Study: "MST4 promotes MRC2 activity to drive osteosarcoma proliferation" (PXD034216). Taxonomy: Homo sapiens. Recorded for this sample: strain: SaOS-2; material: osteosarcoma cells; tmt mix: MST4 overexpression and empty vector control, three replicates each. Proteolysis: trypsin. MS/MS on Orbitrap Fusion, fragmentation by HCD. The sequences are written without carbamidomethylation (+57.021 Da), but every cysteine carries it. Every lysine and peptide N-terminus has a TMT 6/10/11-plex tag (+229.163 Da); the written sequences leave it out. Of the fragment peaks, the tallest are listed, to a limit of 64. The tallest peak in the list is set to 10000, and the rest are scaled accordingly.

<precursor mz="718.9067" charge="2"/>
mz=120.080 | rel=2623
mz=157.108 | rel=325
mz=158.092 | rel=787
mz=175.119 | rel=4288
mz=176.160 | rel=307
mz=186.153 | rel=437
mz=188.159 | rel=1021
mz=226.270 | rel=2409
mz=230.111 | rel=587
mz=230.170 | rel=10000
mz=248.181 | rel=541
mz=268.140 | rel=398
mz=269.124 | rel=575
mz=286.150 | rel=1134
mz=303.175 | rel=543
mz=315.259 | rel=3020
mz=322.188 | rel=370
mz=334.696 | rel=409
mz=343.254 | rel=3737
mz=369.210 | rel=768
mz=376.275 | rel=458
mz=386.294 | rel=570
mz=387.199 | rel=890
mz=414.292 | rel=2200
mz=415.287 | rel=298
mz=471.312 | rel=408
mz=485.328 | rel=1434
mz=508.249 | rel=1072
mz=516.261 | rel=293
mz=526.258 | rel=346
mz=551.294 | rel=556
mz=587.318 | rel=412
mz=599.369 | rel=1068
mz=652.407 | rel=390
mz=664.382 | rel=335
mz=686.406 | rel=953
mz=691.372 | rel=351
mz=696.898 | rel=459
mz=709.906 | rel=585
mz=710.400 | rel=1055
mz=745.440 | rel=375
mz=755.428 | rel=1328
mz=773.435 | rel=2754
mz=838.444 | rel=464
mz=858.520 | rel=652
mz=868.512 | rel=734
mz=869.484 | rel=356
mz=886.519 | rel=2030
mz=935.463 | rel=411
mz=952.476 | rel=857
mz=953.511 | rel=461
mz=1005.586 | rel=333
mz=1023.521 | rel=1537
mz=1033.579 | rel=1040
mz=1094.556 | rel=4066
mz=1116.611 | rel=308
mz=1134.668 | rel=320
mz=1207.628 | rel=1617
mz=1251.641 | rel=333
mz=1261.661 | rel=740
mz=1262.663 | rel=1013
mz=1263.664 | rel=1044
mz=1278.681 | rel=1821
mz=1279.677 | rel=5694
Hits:
1. LAANSSLFTQR 0.99
PTMs: only the fixed ones
Chemical formula: C60[13C]4H106N17[15N]O19
Calculated mass: 1435.7986 Da
Share of listed intensity explained: 69%
Cleavages seen: 10 of 10
Taxon: Homo sapiens
Neutral mass: 1435.799 Da
Residues whose order the peaks leave open: none
Fragment ions:
  120.080 imm. F
  157.108 y1-H2O+
  158.092 y1-NH3+
  175.119 y1+
  230.111 TQ internal
  230.170 cleaved tag
  286.150 y2-NH3+
  303.175 y2+
  315.259 a1+
  343.254 b1+
  386.294 a2+
  387.199 y3-NH3+
  414.292 b2+
  485.328 b3+
  551.294 y4+
  599.369 b4+
  664.382 y5+
  686.406 b5+
  709.906 prec-H2O++
  710.400 prec-NH3++
  745.440 a6+
  755.428 b6-H2O+
  773.435 b6+
  838.444 y7+
  858.520 a7+
  868.512 b7-H2O+
  869.484 b7-NH3+
  886.519 b7+
  935.463 y8-NH3+
  952.476 y8+
  1005.586 a8+
  1023.521 y9+
  1033.579 b8+
  1094.556 y10+
  1116.611 b9-H2O+